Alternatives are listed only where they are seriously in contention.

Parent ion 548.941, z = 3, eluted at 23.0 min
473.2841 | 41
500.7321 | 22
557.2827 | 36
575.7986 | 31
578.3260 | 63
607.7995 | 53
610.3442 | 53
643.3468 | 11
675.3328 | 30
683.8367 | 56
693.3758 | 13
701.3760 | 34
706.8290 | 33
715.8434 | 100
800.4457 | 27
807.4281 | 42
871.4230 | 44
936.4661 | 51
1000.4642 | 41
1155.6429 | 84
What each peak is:
473.28,y4
500.73,y8++
557.28,y9++
607.80,y10++
610.34,y5
683.84,y12-CH4SO++
693.38,y6-CH4SO
706.83,y12-H2O++
715.84,y12++
807.43,y7-CH4SO
871.42,y7
936.47,y8-CH4SO
1000.46,y8
Sequence: TLSETLENM(ox)HALNR
P(correct): 99%
Intensity explained: 68%
Bond coverage: 7 of 13
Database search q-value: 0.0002
Order not fixed by the main ion series: T1-L2, S3-E4, N8-M9, A11-R14

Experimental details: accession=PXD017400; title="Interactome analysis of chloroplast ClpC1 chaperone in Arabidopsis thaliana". Origin (species): Arabidopsis thaliana. Experimental condition: material: rosette leaf, StrepTactin affinity eluate. Protease for the digest: trypsin. Data were collected on Q Exactive.